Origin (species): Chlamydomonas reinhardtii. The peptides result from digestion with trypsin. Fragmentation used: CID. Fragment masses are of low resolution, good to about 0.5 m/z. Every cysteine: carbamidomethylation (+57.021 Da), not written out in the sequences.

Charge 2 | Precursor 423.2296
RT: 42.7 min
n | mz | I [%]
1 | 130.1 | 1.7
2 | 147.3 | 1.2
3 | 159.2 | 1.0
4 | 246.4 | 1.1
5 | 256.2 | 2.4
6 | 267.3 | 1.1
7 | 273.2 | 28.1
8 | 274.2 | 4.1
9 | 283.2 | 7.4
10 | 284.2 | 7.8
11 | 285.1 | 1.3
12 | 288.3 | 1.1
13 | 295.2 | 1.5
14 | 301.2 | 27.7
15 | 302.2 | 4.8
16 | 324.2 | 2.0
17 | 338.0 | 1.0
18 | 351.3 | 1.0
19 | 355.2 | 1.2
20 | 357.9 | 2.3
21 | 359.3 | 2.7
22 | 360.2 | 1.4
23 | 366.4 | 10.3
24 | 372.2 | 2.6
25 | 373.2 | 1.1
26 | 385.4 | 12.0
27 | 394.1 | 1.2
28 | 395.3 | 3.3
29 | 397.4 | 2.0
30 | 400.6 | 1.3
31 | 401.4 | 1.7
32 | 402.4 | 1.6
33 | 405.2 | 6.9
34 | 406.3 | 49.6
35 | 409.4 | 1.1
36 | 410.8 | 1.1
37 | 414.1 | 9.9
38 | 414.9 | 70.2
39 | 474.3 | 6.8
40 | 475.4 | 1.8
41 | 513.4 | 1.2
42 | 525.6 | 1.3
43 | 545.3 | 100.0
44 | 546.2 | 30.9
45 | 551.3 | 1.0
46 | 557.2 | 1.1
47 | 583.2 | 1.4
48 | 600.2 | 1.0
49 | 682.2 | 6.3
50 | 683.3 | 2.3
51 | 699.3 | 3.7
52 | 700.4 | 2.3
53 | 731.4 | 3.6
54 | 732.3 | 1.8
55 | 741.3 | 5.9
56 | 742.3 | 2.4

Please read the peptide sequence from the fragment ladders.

A precursor at m/z 423.2296 with charge 2+ means a neutral mass of 844.445 Da.

The y-ion series, read from the C-terminus, with a start of 19.018 (water plus a proton):
y ion 359.3: +340.3 = an unresolved gap
y ion 474.3: +115.0 = D
y ion 545.3: +71.0 = A
y ion 731.4: +186.1 = W
Gap between the last y ion and the whole peptide (MH+): 114.1 = N

b series, read from the N-terminus, beginning at a proton (1.007):
b2 301.2: +300.2 = tentatively H + Y, or N + W, order unknown
b3 372.2: +71.0 = A
b ion 699.3: +327.1 = an unresolved gap
MH+ minus water minus the last b ion: 128.1 = K/Q

b 699.3 plus y 359.3 differs from the neutral mass plus two protons by 212.1 = tentatively D + P, or L/I + V, order unknown

What the steps support is NWAD[212.1](K/Q); they leave the rest open.

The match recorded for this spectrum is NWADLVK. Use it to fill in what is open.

- LV: calculated 212.152, observed 212.1
Calculated mass 844.444 Da; observed 844.445 Da.

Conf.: firm
Identified fragments:
359.3 y3
474.3 y4
545.3 y5
731.4 y6
366.4 y6^2
301.2 b2
372.2 b3
699.3 b6
283.2 b2-H2O
284.2 b2-NH3
273.2 a2 or y5^2
414.1 p-H2O^2
475.4 y4 M+1
546.2 y5 M+1
732.3 y6 M+1